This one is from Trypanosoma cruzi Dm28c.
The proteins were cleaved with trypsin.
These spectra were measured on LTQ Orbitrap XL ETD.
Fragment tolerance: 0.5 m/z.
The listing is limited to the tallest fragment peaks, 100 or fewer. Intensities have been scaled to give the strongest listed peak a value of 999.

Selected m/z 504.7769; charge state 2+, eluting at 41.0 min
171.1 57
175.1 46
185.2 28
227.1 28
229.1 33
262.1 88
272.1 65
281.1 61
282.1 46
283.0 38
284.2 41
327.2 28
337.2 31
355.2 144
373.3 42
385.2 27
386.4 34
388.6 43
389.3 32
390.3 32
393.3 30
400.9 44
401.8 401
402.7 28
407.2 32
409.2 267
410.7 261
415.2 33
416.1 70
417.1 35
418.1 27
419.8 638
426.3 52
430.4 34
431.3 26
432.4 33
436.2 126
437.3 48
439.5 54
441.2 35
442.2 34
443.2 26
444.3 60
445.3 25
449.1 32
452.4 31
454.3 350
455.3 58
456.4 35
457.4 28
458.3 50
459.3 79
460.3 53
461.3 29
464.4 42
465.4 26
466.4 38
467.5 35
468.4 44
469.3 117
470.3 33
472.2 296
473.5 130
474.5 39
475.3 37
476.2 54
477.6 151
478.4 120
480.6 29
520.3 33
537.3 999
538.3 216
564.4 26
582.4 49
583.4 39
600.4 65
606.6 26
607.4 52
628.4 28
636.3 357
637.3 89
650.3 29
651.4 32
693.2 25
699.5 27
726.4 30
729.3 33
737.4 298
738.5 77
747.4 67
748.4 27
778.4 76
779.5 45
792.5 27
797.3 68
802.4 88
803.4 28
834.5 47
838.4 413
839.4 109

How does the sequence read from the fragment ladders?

Converting the precursor at m/z 504.7769 (2+) to neutral mass gives 1007.539 Da.

y series, C-terminal end first, starting from the mass of water plus a proton (19.018):
y1 175.1: +156.1 = R
y2 262.1: +87.0 = S
y3 409.2: +147.1 = F
y4 537.3: +128.1 = K/Q
y5 636.3: +99.0 = V
y6 737.4: +101.1 = T
y7 838.4: +101.0 = T
From the end of the y ladder to the whole peptide (MH+): 170.1 = tentatively A + V, or G + L/I, order unknown

Reading the b ions from the N-terminus, with a proton (1.007) as the start:
b2 171.1: +170.1 = tentatively A + V, or G + L/I, order unknown
b3 272.1: +101.0 = T
b5 472.2: +200.1 = tentatively A + E, or L/I + S, or T + V, order unknown
b6 600.4: +128.2 = K/Q
b7 747.4: +147.0 = F
b8 834.5: +87.1 = S
Last b ion to whole peptide (MH+, less water): 156.0 = R

Sequence with mass gaps: <gap 170.1>TTV(K/Q)FSR.

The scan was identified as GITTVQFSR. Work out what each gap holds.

GI weighs 170.106, for the gap of 170.1.
Calculated mass 1007.540 Da; observed 1007.539 Da.

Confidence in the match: 0.99
Ion assignments:
175.1 y1
262.1 y2
409.2 y3
537.3 y4
636.3 y5
737.4 y6
838.4 y7
419.8 y7^2
171.1 b2
272.1 b3
472.2 b5
600.4 b6
747.4 b7
834.5 b8
520.3 y4-NH3
410.7 y7-H2O^2
355.2 b4-H2O
454.3 b5-H2O
455.3 b5-H2O+i
538.3 y4+i
637.3 y5+i
738.5 y6+i
748.4 b7+i
839.4 y7+i